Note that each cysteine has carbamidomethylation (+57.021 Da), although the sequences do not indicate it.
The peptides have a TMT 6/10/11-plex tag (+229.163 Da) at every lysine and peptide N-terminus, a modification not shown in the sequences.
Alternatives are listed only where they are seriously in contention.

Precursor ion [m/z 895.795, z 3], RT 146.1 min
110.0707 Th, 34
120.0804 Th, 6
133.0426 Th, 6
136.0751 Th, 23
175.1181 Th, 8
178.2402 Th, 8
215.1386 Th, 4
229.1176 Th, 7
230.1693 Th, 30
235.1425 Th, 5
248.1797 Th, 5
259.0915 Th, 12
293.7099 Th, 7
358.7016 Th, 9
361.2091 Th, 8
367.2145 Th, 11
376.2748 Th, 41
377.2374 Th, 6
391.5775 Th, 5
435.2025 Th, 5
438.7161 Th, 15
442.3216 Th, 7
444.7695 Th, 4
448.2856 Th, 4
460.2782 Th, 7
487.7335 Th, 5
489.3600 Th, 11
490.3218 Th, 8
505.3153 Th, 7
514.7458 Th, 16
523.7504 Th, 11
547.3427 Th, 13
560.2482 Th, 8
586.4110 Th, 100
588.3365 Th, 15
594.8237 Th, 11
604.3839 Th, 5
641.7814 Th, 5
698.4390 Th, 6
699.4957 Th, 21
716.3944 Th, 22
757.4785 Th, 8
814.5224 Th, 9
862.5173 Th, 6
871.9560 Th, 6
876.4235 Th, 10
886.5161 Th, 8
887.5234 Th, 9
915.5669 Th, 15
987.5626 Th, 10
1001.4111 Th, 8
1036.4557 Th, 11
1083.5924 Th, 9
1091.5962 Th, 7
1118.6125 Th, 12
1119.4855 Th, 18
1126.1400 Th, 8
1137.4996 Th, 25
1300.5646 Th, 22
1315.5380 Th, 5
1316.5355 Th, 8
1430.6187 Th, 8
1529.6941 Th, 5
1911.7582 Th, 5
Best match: MVQQCCTYVEEITDLPIK [0.99]
Mods: only the fixed ones; Formula: C111[13C]8H195N25[15N]2O36S3; Matched intensity: 55%; Cleavages seen: 14 of 17; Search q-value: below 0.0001; Protein match: PCI domain-containing protein (PSMD12, A0ABI8A307); Location: 186-203; Taxon: Felis catus; Neutral mass: 2684.363 Da
Fragment annotation:
110.0707 Th, 34 (unknown)
120.0804 Th, 6 (unknown)
133.0426 Th, 6 (imm. C(cam))
136.0751 Th, 23 (imm. Y)
175.1181 Th, 8 (unknown)
178.2402 Th, 8 (unknown)
215.1386 Th, 4 (IT internal)
229.1176 Th, 7 (VE internal)
230.1693 Th, 30 (cleaved tag)
235.1425 Th, 5 (unknown)
248.1797 Th, 5 (unknown)
259.0915 Th, 12 (EE internal)
293.7099 Th, 7 (y3++)
358.7016 Th, 9 (unknown)
361.2091 Th, 8 (b1)
367.2145 Th, 11 (unknown)
376.2748 Th, 41 (y1)
377.2374 Th, 6 (unknown)
391.5775 Th, 5 (unknown)
435.2025 Th, 5 (unknown)
438.7161 Th, 15 (unknown)
442.3216 Th, 7 (unknown)
444.7695 Th, 4 (unknown)
448.2856 Th, 4 (unknown)
460.2782 Th, 7 (b2)
487.7335 Th, 5 (unknown)
489.3600 Th, 11 (y2)
490.3218 Th, 8 (unknown)
505.3153 Th, 7 (unknown)
514.7458 Th, 16 (unknown)
523.7504 Th, 11 (unknown)
547.3427 Th, 13 (unknown)
560.2482 Th, 8 (unknown)
586.4110 Th, 100 (y3)
588.3365 Th, 15 (b3)
594.8237 Th, 11 (unknown)
604.3839 Th, 5 (unknown)
641.7814 Th, 5 (unknown)
698.4390 Th, 6 (unknown)
699.4957 Th, 21 (y4)
716.3944 Th, 22 (b4)
757.4785 Th, 8 (unknown)
814.5224 Th, 9 (y5)
862.5173 Th, 6 (unknown)
871.9560 Th, 6 (unknown)
876.4235 Th, 10 (b5)
886.5161 Th, 8 (unknown)
887.5234 Th, 9 (unknown)
915.5669 Th, 15 (y6)
987.5626 Th, 10 (unknown)
1001.4111 Th, 8 (unknown)
1036.4557 Th, 11 (b6)
1083.5924 Th, 9 (unknown)
1091.5962 Th, 7 (unknown)
1118.6125 Th, 12 (unknown)
1119.4855 Th, 18 (b7-H2O)
1126.1400 Th, 8 (unknown)
1137.4996 Th, 25 (b7)
1300.5646 Th, 22 (b8)
1315.5380 Th, 5 (unknown)
1316.5355 Th, 8 (unknown)
1430.6187 Th, 8 (unknown)
1529.6941 Th, 5 (unknown)
1911.7582 Th, 5 (unknown)

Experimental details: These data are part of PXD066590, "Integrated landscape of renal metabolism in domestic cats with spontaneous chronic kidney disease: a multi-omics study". Sample from Felis catus. Digested with trypsin. Instrument | Orbitrap Fusion Lumos.